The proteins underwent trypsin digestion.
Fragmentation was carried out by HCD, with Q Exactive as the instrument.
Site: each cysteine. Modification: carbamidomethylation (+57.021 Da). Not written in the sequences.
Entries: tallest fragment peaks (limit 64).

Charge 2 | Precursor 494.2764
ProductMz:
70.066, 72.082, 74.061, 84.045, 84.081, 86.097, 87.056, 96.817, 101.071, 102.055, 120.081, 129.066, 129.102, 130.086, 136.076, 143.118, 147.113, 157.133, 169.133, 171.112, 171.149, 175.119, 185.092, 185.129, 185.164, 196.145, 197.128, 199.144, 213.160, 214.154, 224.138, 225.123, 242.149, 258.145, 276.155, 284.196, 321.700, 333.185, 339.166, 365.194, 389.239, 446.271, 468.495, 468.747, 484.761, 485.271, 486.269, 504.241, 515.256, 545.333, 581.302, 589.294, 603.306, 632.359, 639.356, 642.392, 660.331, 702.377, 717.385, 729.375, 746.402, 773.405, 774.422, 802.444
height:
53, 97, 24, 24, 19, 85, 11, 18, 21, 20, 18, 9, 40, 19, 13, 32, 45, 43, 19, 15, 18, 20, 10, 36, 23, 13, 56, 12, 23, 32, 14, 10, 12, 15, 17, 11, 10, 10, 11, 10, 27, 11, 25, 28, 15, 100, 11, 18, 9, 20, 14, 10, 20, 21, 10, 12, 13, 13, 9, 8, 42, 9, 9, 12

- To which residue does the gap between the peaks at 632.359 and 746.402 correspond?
  A difference of 114.043 is observed; it matches asparagine (N), residue mass 114.043.

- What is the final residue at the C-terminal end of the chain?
  K, lysine.

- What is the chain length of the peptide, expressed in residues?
  9 residues long.

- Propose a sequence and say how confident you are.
  QLNSGVLEK - confident

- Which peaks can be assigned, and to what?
  m/z 72.082: imm. V
m/z 84.045: imm. E-H2O
m/z 84.081: imm. K-NH3
m/z 86.097: imm. L/I
m/z 87.056: imm. N
m/z 101.071: a1
m/z 102.055: imm. E
m/z 129.102: y1-H2O
m/z 130.086: y1-NH3
m/z 147.113: y1
m/z 185.164: internal VL-CO
m/z 213.160: internal VL
m/z 214.154: a2
m/z 224.138: b2-H2O
m/z 225.123: b2-NH3
m/z 242.149: b2
m/z 258.145: y2-H2O
m/z 276.155: y2
m/z 339.166: b3-NH3
m/z 365.194: y7-NH3^2
m/z 389.239: y3
m/z 485.271: parent-H2O^2
m/z 545.333: y5
m/z 581.302: b6-H2O
m/z 632.359: y6
m/z 729.375: y7-NH3
m/z 746.402: y7

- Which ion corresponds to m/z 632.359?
  The peak at m/z 632.359 is y6: the last 6 residues (SGVLEK), charge 1+.

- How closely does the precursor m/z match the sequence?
  That is an error of -1.4 ppm, since the calculated m/z is 494.2771.

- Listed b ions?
  b2.

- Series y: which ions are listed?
  y1, y2, y3, y5, y6 and y7.